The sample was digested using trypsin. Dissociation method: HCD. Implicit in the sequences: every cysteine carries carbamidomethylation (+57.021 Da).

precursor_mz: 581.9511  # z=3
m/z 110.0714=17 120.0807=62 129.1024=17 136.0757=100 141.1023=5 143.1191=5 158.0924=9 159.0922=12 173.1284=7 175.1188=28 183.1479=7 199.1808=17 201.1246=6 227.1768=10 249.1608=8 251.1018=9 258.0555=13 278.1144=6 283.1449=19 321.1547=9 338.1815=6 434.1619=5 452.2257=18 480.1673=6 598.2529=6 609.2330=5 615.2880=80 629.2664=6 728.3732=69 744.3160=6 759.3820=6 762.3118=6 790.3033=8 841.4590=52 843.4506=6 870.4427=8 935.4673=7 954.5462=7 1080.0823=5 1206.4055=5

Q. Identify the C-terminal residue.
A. Arginine (R)

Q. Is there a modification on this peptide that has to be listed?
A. No reportable modification.

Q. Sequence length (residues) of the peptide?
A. Length: 14 residues.

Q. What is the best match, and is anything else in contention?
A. FYGGDSYIILYNYR
Reliability: very strong, 99%

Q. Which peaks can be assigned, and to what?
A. 120.08 is imm(F), 136.08 is imm(Y), 158.09 is y(1)-NH3, 175.12 is y(1), 199.18 is int II-CO, 227.18 is int II, 251.10 is int SY, 278.11 is int YN, 283.14 is a(2), 321.15 is y(2)-NH3, 338.18 is y(2), 452.23 is y(3), 609.23 is b(6)-H2O, 615.29 is y(4), 728.37 is y(5), 762.31 is a(7), 790.30 is b(7), 841.46 is y(6), 954.55 is y(7)

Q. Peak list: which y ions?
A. y1, y2, y3, y4, y5, y6 and y7.

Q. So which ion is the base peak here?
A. It is imm(Y) at m/z 136.0757: the immonium ion of tyrosine.